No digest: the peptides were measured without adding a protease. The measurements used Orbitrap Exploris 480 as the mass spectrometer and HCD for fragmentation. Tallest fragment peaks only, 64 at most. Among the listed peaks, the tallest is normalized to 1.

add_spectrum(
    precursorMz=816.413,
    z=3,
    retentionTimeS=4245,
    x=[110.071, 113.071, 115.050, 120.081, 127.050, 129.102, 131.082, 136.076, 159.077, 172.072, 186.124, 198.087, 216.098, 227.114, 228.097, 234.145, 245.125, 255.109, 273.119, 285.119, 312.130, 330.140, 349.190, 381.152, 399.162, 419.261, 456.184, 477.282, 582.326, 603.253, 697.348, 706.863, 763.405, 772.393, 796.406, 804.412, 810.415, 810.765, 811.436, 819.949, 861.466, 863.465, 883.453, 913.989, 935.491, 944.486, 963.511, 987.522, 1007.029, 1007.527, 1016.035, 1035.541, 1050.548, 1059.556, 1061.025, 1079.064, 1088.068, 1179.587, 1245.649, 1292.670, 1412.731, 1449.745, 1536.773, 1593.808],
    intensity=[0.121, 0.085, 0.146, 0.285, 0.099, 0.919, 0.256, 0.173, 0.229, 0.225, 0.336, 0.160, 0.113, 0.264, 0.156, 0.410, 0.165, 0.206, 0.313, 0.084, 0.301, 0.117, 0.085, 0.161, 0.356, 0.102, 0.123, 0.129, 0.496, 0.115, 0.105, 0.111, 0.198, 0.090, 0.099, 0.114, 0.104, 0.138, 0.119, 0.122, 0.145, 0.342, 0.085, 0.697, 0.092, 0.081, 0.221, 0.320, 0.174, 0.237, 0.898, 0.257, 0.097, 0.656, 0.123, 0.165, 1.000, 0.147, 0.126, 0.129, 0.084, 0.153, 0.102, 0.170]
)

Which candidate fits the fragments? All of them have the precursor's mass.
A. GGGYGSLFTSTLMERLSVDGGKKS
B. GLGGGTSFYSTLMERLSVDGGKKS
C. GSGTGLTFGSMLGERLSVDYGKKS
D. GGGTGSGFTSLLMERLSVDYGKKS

Best fit: D
b and y ions with a match: 5 for A, 3 for B, 6 for C and 19 for D.

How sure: near certain
What each peak is: 1088.068 -> y20^2, 1016.035 -> y18^2, 913.989 -> y16^2, 1059.556 -> y19^2, 582.326 -> y5, 234.145 -> y2, 399.162 -> b6-H2O, 863.465 -> y15^2, 186.124 -> int(GK), 987.522 -> y17^2, 273.119 -> b4, 312.130 -> b5-H2O, 120.081 -> F immonium, 131.082 -> int(GT-CO), 1007.527 -> y18-NH3^2, 159.077 -> int(GT), 172.072 -> b3, 255.109 -> b4-H2O, 763.405 -> y13^2, 1007.029 -> y18-H2O^2, 136.076 -> Y immonium, 245.125 -> a4, 1079.064 -> y20-H2O^2, 198.087 -> int(GGT-H2O), 115.050 -> b2, 477.282 -> int(YGKK), 456.184 -> b7-H2O, 819.949 -> y14^2, 811.436 -> y14-NH3^2, 330.140 -> b5, 603.253 -> b8-H2O, 216.098 -> int(GGT), 706.863 -> y12^2, 697.348 -> y6, 810.415 -> parent-H2O^3, 419.261 -> y4, 1050.548 -> y19-H2O^2, 349.190 -> int(YGK), 883.453 -> y8, 1412.731 -> y12